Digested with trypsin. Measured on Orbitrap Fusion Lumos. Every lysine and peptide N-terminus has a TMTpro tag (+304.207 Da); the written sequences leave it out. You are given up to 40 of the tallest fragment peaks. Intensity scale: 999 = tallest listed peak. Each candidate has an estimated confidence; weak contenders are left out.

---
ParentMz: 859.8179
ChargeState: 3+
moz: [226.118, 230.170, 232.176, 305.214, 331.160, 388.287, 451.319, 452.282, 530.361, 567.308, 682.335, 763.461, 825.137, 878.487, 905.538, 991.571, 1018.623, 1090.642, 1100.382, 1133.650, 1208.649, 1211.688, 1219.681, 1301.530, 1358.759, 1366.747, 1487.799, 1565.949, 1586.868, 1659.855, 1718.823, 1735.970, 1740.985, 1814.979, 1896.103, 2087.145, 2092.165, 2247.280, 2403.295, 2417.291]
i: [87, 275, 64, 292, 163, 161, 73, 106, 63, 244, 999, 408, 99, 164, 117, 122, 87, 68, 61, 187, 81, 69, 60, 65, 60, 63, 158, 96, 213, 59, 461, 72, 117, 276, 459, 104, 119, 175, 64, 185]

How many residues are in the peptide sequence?
Length: 14 residues.

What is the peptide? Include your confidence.
#1 FDDPKFEVIDKPQS, 99%

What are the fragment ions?
226.118 is internal PQ; 305.214 is whole tag; 331.160 is y3; 452.282 is b1; 530.361 is internal PK; 567.308 is b2; 682.335 is b3; 763.461 is y4; 878.487 is y5; 905.538 is internal PKFEV; 991.571 is y6; 1018.623 is internal PKFEVI; 1090.642 is y7; 1211.688 is b5; 1219.681 is y8; 1358.759 is b6; 1366.747 is y9; 1487.799 is b7; 1586.868 is b8; 1814.979 is b10; 1896.103 is y11; 2247.280 is b11

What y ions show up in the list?
y3, y4, y5, y6, y7, y8, y9 and y11.

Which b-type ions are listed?
b1, b2, b3, b5, b6, b7, b8, b10 and b11.

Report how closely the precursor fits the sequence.
Since the calculated m/z is 859.8175, the error works out to +0.4 ppm.

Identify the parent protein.
ATP synthase peripheral stalk subunit F6, mitochondrial (Atp5pf, P97450), residues 95 to 108.